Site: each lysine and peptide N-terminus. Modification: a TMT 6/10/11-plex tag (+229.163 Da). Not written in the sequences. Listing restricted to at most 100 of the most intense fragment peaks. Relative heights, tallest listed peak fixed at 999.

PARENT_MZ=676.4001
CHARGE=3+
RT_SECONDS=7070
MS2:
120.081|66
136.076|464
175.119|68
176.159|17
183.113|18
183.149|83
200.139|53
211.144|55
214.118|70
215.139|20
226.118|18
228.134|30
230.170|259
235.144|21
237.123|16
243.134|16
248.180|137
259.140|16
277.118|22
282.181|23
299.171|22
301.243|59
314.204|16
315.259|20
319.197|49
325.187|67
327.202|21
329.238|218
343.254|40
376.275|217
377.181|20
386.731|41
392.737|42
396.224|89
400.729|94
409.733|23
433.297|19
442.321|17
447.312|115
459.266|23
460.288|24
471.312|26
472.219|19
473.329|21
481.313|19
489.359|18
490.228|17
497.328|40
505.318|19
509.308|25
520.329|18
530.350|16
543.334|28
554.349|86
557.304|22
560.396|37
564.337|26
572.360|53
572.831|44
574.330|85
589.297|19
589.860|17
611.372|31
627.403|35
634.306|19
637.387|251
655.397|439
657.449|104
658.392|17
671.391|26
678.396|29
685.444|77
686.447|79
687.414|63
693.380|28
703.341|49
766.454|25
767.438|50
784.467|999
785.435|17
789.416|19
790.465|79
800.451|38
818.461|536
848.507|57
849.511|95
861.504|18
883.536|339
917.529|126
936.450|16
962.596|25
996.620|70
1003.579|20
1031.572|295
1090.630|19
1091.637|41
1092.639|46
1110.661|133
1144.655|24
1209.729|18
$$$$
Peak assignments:
175.119	y1
460.288	y4
574.330	y5
687.414	y6
784.467	y7
392.737	y7^2
883.536	y8
996.620	y9
1110.661	y10
1209.729	y11
329.238	b1
497.328	b3
554.349	b4
655.397	b5
818.461	b6
917.529	b7
1031.572	b8
1144.655	b9
259.140	y2-NH3
557.304	y5-NH3
766.454	y7-H2O
767.438	y7-NH3
637.387	b5-H2O
800.451	b6-H2O
301.243	a1
627.403	a5
790.465	a6
1003.579	a8
183.149	int. PL-CO
200.139	int. NI-CO
211.144	int. PL
214.118	int. VN
215.139	int. LT
226.118	int. PAG
228.134	int. NI
299.171	int. LNA
325.187	int. PLN
327.202	int. VNI
377.181	int. YVN
396.224	int. PLNA
490.228	int. PAGTY
509.308	int. PLNAL
589.297	int. PAGTYV
136.076	Imm-Y
230.170	cleaved tag
ID: VPAGTYVNIVPLNALTR 99%
Modified residues: only the fixed ones
Molecular formula: C90[13C]4H156N23[15N]O25
Mass error: +0.3 ppm
Backbone bonds with an ion: 13 of 16
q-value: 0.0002
Order not fixed by the main ion series: P2-A3, A14-T16

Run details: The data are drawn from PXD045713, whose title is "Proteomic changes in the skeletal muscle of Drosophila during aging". Organism of origin: Drosophila melanogaster. Conditions of this sample: run type: fraction series; strain: w1118; material: thorax (skeletal muscle), male; mixed conditions: age 1 week and 8 weeks; fraction: 11. Cleavage enzyme: trypsin. These are HCD spectra acquired on Orbitrap Fusion.